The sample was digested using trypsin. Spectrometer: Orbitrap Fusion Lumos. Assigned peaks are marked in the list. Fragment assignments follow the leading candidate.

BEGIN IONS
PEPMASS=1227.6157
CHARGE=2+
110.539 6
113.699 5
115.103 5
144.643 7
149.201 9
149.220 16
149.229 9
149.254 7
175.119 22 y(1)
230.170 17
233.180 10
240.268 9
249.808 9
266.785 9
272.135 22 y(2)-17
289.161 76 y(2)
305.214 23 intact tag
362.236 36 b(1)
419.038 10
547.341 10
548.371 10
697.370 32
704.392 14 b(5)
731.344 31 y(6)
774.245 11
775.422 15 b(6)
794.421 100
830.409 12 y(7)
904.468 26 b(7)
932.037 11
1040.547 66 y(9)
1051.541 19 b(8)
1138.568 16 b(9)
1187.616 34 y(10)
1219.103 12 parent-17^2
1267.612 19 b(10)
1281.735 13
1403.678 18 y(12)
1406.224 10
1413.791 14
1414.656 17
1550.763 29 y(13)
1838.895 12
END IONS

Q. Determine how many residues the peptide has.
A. It contains 20 residues.

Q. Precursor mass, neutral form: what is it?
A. 2453.217 Da, obtained as 2 × (m/z − 1.00728).

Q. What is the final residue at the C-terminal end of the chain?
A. Arginine, i.e. R.

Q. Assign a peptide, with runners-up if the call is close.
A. (tmtpro)-GPGTSAEFSEFPLVNVNDNR (very strong)

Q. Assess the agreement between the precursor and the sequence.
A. A theoretical m/z of 1227.6147 puts the error at +0.9 ppm.

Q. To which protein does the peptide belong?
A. Zinc finger protein 148 (Znf148, Q61624), residues 759 to 778; number of other genes with the same peptide: 1.

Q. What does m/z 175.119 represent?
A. The peak at m/z 175.119 comes from y(1), that is, the last residue (R), charge 1+.

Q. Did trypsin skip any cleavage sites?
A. Count: 0.